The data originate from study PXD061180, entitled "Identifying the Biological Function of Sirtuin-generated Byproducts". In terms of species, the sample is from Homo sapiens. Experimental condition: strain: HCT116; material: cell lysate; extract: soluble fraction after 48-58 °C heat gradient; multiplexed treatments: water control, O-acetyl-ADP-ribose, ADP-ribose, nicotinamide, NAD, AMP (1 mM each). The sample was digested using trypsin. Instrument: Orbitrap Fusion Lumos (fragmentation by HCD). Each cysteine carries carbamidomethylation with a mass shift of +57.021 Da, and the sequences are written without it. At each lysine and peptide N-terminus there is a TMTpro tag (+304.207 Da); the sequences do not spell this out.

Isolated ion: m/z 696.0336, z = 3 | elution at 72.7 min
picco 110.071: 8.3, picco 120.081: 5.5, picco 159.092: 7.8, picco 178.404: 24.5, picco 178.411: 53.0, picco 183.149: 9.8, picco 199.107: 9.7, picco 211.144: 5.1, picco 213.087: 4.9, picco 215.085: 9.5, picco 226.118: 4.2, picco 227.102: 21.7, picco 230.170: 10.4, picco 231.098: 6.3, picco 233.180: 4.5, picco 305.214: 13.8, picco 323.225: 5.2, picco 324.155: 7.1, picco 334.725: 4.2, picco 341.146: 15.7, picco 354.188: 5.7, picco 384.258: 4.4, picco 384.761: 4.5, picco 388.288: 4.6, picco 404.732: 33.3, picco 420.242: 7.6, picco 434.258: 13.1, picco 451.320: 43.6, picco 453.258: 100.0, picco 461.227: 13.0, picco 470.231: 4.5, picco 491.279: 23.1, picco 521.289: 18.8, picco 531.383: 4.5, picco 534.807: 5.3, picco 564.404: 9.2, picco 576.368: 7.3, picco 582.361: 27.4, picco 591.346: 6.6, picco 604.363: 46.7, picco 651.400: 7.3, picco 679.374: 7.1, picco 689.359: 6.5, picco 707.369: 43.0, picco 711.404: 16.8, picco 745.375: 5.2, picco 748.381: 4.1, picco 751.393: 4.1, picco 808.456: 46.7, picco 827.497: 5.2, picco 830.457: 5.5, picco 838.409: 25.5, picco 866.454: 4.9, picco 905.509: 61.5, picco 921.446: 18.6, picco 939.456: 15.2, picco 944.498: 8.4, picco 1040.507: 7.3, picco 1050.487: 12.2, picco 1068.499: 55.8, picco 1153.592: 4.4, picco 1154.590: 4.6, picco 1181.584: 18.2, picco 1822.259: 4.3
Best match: ESWMTELPPEMK
Conf.: firm
Modifications: only the fixed ones; Intensity explained: 66%; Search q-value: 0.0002; Protein's organism: Homo sapiens
Interpreted peaks: 453.26 = y_5^2 | 905.51 = y_5 | 1068.50 = b_6 | 808.46 = y_4 | 451.32 = y_1 | 707.37 = b_3 | 404.73 = y_4^2 | 582.36 = y_2 | 838.41 = b_4 | 227.10 = internal PE | 521.29 = b_2 | 921.45 = b_5-18 | 1181.58 = b_7 | 711.40 = y_3 | 939.46 = b_5 | 305.21 = cleaved tag | 434.26 = b_1 | 1050.49 = b_6-18 | 183.15 = internal LP-28 | 199.11 = internal PE-28 | 159.09 = immonium W | 1040.51 = a_6 | 324.16 = internal PPE | 679.37 = a_3 | 689.36 = b_3-18 | 231.10 = internal TE | 211.14 = internal LP | 213.09 = internal TE-18 | 1154.59 = a_7+i | 1153.59 = a_7